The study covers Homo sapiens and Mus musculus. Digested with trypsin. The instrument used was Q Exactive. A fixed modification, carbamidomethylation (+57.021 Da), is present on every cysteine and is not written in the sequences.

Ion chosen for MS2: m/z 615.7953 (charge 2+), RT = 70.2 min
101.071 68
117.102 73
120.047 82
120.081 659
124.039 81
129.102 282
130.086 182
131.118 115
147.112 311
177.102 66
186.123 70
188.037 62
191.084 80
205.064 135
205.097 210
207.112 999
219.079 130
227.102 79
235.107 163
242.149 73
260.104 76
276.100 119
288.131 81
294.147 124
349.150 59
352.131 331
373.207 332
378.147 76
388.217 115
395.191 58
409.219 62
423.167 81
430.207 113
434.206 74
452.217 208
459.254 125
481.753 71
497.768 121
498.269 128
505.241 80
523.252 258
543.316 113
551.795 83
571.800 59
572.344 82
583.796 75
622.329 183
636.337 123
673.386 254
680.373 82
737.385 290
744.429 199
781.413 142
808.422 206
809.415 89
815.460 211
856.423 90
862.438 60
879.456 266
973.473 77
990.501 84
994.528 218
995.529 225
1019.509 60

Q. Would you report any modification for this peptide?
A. Yes, specifically oxidation on M3 and oxidation on M11.

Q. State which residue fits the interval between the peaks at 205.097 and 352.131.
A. For a gap of 147.034, the match is methionine (M) with oxidation, with residue mass 147.035.

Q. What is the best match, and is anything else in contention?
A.
* FGM[Oxidation]AATLAGTM[Oxidation]K (prob. 0.99)

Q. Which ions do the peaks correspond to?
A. 147.112 (y1) | 294.147 (y2) | 395.191 (y3) | 452.217 (y4) | 523.252 (y5) | 636.337 (y6) | 737.385 (y7) | 808.422 (y8) | 879.456 (y9) | 205.097 (b2) | 352.131 (b3) | 423.167 (b4) | 129.102 (y1-H2O) | 130.086 (y1-NH3) | 388.217 (y4-CH4SO) | 434.206 (y4-H2O) | 459.254 (y5-CH4SO) | 505.241 (y5-H2O) | 673.386 (y7-CH4SO) | 815.460 (y9-CH4SO) | 862.438 (y9-NH3) | 1019.509 (y11-CH4SO) | 288.131 (b3-CH4SO) | 430.207 (b5-CH4SO) | 177.102 (a2) | 583.796 (precursor-CH4SO++) | 242.149 (LAG internal) | 276.100 (GM[Oxidation]A internal) | 120.081 (immonium F)

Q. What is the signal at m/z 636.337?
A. The ion y6 accounts for m/z 636.337: the last 6 residues (LAGTMK), charge 1+.

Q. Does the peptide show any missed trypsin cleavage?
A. None were missed.